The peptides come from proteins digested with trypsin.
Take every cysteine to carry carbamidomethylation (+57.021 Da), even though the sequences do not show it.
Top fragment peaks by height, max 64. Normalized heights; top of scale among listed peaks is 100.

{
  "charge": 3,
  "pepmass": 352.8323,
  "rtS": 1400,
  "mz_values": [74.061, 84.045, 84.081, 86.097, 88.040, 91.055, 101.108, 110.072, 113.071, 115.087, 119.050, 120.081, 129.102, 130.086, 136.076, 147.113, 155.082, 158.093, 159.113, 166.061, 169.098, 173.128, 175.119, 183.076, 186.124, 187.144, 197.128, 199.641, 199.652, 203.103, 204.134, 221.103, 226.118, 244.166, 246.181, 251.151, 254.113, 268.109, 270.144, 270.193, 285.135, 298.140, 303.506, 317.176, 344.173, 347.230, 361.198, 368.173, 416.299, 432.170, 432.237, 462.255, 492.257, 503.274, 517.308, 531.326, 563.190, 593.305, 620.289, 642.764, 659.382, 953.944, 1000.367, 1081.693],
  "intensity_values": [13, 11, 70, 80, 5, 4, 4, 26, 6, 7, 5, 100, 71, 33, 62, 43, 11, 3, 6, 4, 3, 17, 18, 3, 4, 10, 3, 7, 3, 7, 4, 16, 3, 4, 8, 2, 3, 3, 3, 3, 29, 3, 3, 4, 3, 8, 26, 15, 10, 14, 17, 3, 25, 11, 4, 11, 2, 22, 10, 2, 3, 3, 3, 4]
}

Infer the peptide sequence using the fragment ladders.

Precursor m/z 352.8323, charge 3+, neutral mass 1055.475 Da.

y fragments, read from the C-terminus, starting with one water and one proton (19.018):
y1 147.113: +128.095 = K
y2 246.181: +99.068 = V
y3 347.230: +101.049 = T
y4 462.255: +115.025 = D
How far from the last y ion to MH+? 594.23 = a gap, left open

b-ion series, N-terminus onward, starting at 1.007 (a proton):
b2 285.135: +284.128 = tentatively F + H, order unknown
b3 432.170: +147.035 = M(+15.99)

Across the two ladders, b 432.170 to the complement of y 462.255: 163.06 = Y

Reading, N- to C-terminus: [gap 284.128]M[Oxidation]YDTVK (unresolved stretches are given as masses).

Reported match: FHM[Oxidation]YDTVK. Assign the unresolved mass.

Gap 284.128 -> FH (284.127)
Calculated mass 1055.475 Da; observed 1055.475 Da.

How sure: 0.99
What each peak is:
74.061 y1²⁺
84.081 immonium K-NH3
88.040 immonium D
101.108 immonium K
110.072 immonium H
120.081 immonium F
129.102 y1-H2O
130.086 y1-NH3
136.076 immonium Y
147.113 y1
246.181 y2
285.135 b2
347.230 y3
368.173 b3-CH4SO
432.170 b3
462.255 y4
563.190 HM[Oxidation]YD internal